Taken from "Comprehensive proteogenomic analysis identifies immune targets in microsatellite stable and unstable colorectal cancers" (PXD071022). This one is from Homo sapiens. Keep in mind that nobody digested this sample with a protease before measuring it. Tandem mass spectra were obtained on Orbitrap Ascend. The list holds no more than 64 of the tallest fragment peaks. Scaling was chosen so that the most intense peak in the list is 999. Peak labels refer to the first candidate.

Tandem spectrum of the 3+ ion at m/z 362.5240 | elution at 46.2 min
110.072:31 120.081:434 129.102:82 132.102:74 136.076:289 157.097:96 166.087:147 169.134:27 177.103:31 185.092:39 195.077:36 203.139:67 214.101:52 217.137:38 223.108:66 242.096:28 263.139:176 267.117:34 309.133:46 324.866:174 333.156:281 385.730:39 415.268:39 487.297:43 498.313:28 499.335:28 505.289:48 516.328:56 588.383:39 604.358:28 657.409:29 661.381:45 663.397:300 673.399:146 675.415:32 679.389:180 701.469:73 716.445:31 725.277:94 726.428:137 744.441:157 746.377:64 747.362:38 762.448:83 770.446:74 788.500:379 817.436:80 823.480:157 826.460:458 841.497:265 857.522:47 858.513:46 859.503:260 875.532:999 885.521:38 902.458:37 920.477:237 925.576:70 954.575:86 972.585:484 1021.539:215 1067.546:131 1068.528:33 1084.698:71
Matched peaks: 166.087 y1 | 223.108 y2 | 663.397 y6 | 826.460 y7 | 920.477 b8 | 242.096 b2-H2O | 746.377 b6-H2O | 747.362 b6-NH3 | 505.289 internal YGRK | 120.081 F immonium | 136.076 Y immonium
Peptide candidates: {"QMYGRKVGF": "confident"}
Modified residues: none; Calculated mass: 1084.5488 Da; Precursor error: +1.3 ppm; Bonds covered: 4 of 8; Neutral mass: 1084.550 Da; Order not fixed by the main ion series: Q1-M2, G4-V7
Likely interfering peptide: LPSSIRTKAL (3+, m/z 362.56): 132.102 y1 | 203.139 y2 | 588.383 y5 | 701.469 y6 | 788.500 y7 | 875.532 y8 | 954.575 b9 | 972.585 y9